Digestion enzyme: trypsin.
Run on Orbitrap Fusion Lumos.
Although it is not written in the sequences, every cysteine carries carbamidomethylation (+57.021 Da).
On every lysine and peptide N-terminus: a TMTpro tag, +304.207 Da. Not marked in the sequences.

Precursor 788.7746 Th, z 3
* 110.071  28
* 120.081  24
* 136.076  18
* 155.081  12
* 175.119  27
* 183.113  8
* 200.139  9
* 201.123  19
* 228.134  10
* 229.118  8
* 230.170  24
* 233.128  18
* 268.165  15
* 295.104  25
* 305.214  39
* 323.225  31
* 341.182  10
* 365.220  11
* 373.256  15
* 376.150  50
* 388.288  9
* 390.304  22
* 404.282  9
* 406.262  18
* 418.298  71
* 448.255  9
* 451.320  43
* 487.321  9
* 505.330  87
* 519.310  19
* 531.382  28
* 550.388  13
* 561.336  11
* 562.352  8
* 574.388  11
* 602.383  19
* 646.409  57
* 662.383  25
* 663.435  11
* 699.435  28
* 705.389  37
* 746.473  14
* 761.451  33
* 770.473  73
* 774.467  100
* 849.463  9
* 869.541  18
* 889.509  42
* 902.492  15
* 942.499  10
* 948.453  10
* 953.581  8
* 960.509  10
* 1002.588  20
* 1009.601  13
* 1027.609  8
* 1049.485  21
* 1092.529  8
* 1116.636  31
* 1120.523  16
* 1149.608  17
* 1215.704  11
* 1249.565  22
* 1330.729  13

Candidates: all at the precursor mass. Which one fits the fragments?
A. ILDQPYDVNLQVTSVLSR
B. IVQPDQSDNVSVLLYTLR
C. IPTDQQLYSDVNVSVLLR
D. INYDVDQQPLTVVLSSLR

A; ILDQPYDVNLQVTSVLSR. Match counts for b and y ions: 14 for A, 2 for B, 2 for C and 2 for D.

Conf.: 0.99
Explained peaks: Imm-Y at 136.076 | y(1) at 175.119 | intact tag at 305.214 | int PYD at 376.150 | a(1) at 390.304 | b(1) at 418.298 | b(2) at 531.382 | y(5) at 561.336 | b(3) at 646.409 | y(6) at 662.383 | a(4) at 746.473 | y(7) at 761.451 | b(4) at 774.467 | y(8) at 889.509 | y(9) at 1002.588 | y(10) at 1116.636 | b(7) at 1149.608 | y(11) at 1215.704 | y(12) at 1330.729